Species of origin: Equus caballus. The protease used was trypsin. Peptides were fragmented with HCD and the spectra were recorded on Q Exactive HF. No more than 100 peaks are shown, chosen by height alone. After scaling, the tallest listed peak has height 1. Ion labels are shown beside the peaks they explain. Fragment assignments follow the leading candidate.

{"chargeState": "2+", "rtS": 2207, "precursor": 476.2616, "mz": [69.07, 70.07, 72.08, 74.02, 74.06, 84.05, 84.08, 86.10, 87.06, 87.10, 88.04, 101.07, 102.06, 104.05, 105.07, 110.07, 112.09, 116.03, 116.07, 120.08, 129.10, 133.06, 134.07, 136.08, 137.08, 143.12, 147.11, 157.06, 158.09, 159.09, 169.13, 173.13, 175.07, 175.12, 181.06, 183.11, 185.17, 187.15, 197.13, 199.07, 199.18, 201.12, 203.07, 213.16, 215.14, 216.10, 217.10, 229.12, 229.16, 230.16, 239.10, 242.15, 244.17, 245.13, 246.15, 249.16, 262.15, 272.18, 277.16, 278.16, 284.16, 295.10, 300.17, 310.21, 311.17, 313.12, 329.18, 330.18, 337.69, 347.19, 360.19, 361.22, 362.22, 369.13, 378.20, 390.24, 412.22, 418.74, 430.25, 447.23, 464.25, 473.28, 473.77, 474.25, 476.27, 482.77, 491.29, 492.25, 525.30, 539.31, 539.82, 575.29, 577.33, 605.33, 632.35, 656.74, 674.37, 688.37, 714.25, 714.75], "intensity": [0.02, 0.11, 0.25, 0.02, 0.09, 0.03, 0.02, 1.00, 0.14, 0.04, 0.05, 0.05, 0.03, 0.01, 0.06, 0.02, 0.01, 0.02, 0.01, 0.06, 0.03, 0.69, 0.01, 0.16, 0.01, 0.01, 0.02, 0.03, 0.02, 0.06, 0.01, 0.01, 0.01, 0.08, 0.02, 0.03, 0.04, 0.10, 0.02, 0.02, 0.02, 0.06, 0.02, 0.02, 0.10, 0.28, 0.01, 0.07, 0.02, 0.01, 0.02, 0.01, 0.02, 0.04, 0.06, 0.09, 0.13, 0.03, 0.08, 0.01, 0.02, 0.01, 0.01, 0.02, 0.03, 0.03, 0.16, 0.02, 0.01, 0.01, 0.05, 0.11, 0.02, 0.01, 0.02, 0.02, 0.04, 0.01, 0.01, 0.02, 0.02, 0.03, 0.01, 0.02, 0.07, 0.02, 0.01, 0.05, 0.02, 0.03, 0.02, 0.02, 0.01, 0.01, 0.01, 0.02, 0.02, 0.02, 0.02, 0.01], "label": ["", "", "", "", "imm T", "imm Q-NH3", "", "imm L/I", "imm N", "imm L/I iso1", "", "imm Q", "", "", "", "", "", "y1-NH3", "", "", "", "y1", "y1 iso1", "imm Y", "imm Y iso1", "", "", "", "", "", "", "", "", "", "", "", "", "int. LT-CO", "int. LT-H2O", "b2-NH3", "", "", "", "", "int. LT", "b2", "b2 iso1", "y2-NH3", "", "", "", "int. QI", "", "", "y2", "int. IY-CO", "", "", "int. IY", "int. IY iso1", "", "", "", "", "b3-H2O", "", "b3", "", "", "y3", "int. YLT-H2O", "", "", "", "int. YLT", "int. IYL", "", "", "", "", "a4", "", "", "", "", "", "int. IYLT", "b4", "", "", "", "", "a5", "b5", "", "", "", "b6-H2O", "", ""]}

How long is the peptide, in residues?
Number of residues: 8.

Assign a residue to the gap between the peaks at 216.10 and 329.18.
With a residue mass of 113.08, leucine or isoleucine (L/I) matches the gap of 113.08.

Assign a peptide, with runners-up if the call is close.
1. SQIYLTLN (confidence 0.99)

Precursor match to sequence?
The theoretical value, m/z 476.2609, yields a relative error of +1.4 ppm.

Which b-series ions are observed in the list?
b2, b3, b4 and b5.

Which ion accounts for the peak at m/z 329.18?
m/z 329.18 represents b3, namely the first 3 residues (SQI), charge 1+.